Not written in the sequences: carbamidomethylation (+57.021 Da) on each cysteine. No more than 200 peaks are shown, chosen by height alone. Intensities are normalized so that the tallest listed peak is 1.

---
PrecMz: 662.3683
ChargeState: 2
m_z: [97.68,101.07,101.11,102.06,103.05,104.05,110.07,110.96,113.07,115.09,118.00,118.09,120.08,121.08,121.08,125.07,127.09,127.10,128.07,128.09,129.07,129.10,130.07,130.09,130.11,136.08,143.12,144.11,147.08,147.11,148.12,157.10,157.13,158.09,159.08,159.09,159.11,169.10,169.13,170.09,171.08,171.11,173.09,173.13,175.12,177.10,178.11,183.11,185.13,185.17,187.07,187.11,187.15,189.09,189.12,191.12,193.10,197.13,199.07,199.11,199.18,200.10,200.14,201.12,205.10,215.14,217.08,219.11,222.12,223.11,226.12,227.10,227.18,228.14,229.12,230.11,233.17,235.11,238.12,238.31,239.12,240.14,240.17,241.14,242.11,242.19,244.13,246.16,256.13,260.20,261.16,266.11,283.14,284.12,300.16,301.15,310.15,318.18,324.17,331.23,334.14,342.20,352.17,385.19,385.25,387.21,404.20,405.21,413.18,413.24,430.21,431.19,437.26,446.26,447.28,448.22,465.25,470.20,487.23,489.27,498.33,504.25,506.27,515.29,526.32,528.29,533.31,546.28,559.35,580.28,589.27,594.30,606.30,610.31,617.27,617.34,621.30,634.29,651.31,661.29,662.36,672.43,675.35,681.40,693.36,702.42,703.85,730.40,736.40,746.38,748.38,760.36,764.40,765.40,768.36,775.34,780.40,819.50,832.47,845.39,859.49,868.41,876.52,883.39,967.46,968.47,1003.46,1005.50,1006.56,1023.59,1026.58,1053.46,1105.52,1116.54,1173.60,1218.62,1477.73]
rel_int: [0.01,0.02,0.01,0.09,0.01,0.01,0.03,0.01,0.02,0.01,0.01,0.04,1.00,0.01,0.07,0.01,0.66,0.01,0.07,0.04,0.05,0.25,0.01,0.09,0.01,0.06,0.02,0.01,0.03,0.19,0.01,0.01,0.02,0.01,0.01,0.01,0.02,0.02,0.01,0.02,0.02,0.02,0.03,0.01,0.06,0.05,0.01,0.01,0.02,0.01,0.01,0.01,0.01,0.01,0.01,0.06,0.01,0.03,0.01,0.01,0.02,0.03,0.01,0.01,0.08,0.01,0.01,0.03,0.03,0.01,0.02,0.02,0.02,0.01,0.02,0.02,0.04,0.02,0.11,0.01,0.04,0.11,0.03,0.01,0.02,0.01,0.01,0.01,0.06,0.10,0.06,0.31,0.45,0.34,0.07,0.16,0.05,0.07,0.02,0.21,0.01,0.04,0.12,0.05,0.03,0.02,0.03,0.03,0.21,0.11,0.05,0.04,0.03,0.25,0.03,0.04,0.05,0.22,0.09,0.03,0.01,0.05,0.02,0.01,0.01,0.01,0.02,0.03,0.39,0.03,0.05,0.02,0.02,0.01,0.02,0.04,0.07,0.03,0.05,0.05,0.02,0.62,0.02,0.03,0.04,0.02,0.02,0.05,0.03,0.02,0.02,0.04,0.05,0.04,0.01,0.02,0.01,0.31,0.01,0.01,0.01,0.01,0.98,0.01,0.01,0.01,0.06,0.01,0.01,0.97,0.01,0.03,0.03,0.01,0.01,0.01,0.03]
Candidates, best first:
1. EK[Carbamyl]FGFLLDALK (90%)
Mods: carbamylation on K2; Monoisotopic mass: 1322.7234 Da; Explained intensity: 64%; Observed mass: 1322.722 Da; Order not fixed by the main ion series: E1-K2
Ion assignments: {"147.11": "y1", "260.20": "y2", "331.23": "y3", "446.26": "y4", "559.35": "y5", "672.43": "y6", "819.50": "y7", "876.52": "y8", "1023.59": "y9", "301.15": "b2", "448.22": "b3", "765.40": "b6", "129.10": "y1-H2O", "130.09": "y1-NH3", "242.19": "y2-H2O", "859.49": "y8-NH3", "1006.56": "y9-NH3", "283.14": "b2-H2O", "284.12": "b2-NH3", "430.21": "b3-H2O", "431.19": "b3-NH3", "487.23": "b4-H2O", "634.29": "b5-H2O", "102.06": "a1", "157.13": "internal-AL-CO", "159.08": "internal-DA-CO", "177.10": "internal-FG-CO", "185.13": "internal-AL", "187.07": "internal-DA", "199.18": "internal-LL-CO", "201.12": "internal-LD-CO", "205.10": "internal-FG", "227.18": "internal-LL", "229.12": "internal-LD", "233.17": "internal-FL-CO", "261.16": "internal-FL", "300.16": "internal-LDA", "318.18": "internal-GFL", "342.20": "internal-LLD", "352.17": "internal-FGF", "413.24": "internal-LLDA", "465.25": "internal-FGFL", "489.27": "internal-FLLD", "101.11": "Imm-K", "120.08": "Imm-F", "121.08": "Imm-F iso1", "130.11": "y1-H2O iso1", "148.12": "y1 iso1", "178.11": "internal-FG-CO iso1"}

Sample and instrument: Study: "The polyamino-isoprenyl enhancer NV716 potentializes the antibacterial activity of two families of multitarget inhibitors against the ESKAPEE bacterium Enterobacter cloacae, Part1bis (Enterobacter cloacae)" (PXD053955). The sample was obtained from Enterobacter cloacae. Experimental condition: strain: ATCC 23355; material: cell lysate; extract: streptavidin enrichment of click-labelled proteins. Digestion was done with trypsin. Spectra from Q Exactive Plus. Fragment m/z values are singly charged equivalents where a charge could be assigned, and as recorded otherwise.